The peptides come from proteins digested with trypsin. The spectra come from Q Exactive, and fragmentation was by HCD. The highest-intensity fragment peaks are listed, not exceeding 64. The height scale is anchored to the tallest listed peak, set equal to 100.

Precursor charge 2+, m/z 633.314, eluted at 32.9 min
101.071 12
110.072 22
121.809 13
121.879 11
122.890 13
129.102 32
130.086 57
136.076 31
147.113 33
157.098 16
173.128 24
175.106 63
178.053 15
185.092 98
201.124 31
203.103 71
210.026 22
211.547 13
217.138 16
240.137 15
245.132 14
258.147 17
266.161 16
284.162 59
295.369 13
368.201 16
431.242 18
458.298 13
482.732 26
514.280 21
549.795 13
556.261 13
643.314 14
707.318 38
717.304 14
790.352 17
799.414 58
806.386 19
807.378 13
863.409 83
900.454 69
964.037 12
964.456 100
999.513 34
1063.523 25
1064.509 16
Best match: TTVTGVEM(ox)FHK - 0.99
PTMs: oxidation on M8
Theoretical neutral mass: 1264.6122 Da
Intensity explained: 73%
Cleavages seen: 7 of 10
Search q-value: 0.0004
Measured neutral mass: 1264.613 Da
Order not shown by the fragments: E7-M8, F9-H10
Labelled peaks:
110.072  imm(H)
129.102  y1-H2O+
130.086  y1-NH3+
147.113  y1+
157.098  internal-GV
173.128  internal-TV-CO
175.106  a2+
185.092  b2-H2O+
201.124  internal-TV
203.103  b2+
258.147  internal-VTG
266.161  y2-H2O+
284.162  b3-H2O+
431.242  y3+
482.732  y8++
514.280  y4-CH4SO+
707.318  y5+
799.414  y7-CH4SO+
806.386  y6+
863.409  y7+
900.454  y8-CH4SO+
964.456  y8+
1063.523  y9+